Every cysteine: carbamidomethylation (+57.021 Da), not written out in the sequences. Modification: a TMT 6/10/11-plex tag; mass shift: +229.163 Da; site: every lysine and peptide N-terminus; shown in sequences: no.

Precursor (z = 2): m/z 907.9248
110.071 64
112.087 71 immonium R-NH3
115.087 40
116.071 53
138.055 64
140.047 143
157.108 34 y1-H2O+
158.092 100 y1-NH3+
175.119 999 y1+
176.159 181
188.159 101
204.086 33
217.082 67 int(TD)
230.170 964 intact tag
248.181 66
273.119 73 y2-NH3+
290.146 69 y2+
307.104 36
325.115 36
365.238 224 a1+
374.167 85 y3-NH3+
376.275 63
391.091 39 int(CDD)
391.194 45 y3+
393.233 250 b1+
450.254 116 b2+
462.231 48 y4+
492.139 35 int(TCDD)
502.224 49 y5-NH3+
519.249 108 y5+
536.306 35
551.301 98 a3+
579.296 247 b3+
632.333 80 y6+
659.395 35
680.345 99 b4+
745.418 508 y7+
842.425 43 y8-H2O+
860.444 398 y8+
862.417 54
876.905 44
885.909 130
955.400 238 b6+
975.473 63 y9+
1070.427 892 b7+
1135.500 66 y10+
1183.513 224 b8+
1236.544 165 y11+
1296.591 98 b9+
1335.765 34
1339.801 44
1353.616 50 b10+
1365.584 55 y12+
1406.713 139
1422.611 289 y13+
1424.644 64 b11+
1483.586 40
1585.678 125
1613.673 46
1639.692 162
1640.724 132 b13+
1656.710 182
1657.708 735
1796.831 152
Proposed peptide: YGETCDDILGATDR
Probability: 0.99
Theoretical neutral mass: 1813.8355 Da
Explained intensity: 72%
Cleavages seen: 13 of 13
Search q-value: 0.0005
Taxon: Nematostella vectensis
Precursor neutral mass: 1813.835 Da
Stretches of unproven order: none

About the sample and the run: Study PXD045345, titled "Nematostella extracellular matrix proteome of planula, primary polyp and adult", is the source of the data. Organism(s): Nematostella vectensis. The sample: material: decellularized mesoglea (extracellular matrix). The peptides result from digestion with trypsin. Instrument = Q Exactive.